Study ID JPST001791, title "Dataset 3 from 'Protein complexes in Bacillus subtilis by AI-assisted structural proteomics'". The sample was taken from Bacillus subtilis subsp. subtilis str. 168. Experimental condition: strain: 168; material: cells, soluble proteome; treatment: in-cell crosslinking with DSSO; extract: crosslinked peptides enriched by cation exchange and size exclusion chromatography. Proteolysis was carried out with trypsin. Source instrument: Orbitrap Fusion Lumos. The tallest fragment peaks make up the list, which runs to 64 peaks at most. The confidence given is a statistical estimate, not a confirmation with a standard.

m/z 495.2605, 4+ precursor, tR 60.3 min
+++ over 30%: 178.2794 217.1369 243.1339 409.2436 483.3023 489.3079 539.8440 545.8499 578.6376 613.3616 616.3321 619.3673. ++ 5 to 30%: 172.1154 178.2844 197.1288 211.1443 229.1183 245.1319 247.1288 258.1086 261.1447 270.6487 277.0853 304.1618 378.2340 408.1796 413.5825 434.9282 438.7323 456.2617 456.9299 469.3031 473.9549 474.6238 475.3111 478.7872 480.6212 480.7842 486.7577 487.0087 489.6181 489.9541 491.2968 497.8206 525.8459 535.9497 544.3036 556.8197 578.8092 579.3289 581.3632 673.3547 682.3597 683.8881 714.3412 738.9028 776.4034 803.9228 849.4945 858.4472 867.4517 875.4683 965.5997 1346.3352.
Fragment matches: a2 at 217.1369, b2 at 245.1319, internal GAE at 258.1086, y4^2 at 270.6487, y2 at 304.1618, y13^3 at 535.9497, y9^2 at 544.3036, y15^3 at 578.6376, y16^3 at 616.3321, y11-18^2 at 673.3547, y11^2 at 682.3597, y12^2 at 738.9028, y7 at 849.4945, y15-18^2 at 858.4472, y15^2 at 867.4517
Ranking:
- MLGAEIFEHTPVLHVER (99%)
Modified residues: none; Theoretical neutral mass: 1977.0142 Da; Bond coverage: 9 of 16; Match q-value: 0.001; Protein: Glycine oxidase (thiO, O31616); Location: 163-179; Order taken from the database: G3-A4, F7-E8, H9-T10, P11-L13, H14-V15, E16-R17